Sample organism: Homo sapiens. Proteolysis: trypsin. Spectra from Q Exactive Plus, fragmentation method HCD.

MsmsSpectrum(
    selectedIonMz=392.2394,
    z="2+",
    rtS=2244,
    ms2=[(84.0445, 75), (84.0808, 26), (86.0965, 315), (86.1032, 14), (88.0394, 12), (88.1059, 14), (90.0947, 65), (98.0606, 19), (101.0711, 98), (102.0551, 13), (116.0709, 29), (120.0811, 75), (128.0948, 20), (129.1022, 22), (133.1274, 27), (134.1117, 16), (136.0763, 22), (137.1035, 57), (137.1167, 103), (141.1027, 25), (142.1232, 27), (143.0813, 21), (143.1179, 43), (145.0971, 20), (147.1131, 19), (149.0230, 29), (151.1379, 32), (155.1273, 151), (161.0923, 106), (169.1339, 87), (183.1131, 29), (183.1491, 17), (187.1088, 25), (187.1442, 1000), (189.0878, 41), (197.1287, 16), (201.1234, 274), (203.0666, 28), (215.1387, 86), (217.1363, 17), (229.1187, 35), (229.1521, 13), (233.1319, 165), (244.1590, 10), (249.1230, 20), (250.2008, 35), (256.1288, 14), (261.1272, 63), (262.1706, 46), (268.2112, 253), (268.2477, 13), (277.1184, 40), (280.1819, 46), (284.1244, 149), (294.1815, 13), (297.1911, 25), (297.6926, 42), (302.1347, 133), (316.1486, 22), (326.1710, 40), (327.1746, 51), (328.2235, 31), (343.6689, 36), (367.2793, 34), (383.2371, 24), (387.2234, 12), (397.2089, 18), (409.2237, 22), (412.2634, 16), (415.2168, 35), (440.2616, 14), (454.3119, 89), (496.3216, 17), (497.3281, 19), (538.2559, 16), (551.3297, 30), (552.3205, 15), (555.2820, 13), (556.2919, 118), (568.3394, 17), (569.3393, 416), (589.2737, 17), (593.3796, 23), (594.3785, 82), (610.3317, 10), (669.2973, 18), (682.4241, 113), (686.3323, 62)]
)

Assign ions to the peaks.
- 187.1442: a2
- 569.3393: y5
- 86.0965: L/I immonium
- 201.1234: int LD-CO
- 268.2112: y2
- 155.1273: y1
- 284.1244: int DSV-H2O
- 302.1347: int DSV
- 682.4241: y6
- 137.1167: y1-H2O
- 454.3119: y4
- 215.1387: b2
- 229.1187: int LD
- 250.2008: y2-H2O
- 415.2168: int LDSV
- 367.2793: y3
- 551.3297: y5-H2O
- 203.0666: int DS
- 187.1088: int SV
- 383.2371: precursor-H2O 2+
- 316.1486: int LDS
- 197.1287: b2-H2O
- 88.0394: D immonium

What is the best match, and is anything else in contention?
1. TLDSVLK[+8.0142], probability 0.99

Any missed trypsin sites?
Missed sites: 0.

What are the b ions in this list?
b2.

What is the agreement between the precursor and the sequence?
We calculate m/z 392.2387, so the error is +1.7 ppm.